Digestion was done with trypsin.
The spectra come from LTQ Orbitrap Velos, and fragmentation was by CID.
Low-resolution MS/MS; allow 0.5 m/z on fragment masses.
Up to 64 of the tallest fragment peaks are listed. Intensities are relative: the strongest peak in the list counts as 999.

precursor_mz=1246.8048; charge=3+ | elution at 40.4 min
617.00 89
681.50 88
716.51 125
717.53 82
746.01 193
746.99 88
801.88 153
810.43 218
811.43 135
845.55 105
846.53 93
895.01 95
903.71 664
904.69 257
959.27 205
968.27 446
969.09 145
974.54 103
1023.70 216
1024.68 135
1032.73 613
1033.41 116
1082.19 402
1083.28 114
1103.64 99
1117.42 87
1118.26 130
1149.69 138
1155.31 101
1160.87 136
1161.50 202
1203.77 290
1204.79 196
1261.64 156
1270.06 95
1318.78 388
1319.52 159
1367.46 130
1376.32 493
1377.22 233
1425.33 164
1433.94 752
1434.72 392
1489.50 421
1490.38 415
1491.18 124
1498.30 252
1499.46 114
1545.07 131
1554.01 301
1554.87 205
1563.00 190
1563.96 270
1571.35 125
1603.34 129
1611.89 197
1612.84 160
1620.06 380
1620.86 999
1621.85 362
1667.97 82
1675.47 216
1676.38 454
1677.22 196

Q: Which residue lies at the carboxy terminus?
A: Lysine, written K.

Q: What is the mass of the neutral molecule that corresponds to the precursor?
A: 3737.393 Da, from (m/z − 1.00728) × 3.

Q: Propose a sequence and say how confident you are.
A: EEIQDEEDDDDY[Phospho]VEEGEEEEEEEEGGLRGEK (very strong)

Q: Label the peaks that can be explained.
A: y7 = 716.51 | y8 +E = 845.55 | y9 +E = 974.54 | y10 +E = 1103.64 | y11(2+) +E = 617.00 | y12(2+) +E = 681.50 | y13(2+) +E = 746.01 | y14(2+) +E = 810.43 | y16(2+) +GE = 903.71 | y17(2+) +E = 968.27 | y18(2+) +E = 1032.73 | y19(2+) +V = 1082.19 | y23(2+) = 1376.32 | y24(2+) +D = 1433.94 | y25(2+) +E = 1498.30 | y26(2+) +E = 1563.00 | y27(2+) +D = 1620.06 | y29(3+) +IQ = 1160.87 | b13 = 1675.47 | y20(2+) or y30(3+) = 1203.77 | y22(2+) or b21(2+) = 1318.78

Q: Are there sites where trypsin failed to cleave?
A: It contains 1, located after R28.

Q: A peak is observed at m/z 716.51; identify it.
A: The ion y7 accounts for m/z 716.51: the last 7 residues (GGLRGEK), charge 1+.

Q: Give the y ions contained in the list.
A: y7, y8, y9, y10, y11, y12, y13, y14, y16, y17, y18, y19, y23, y24, y25, y26, y27 and y29.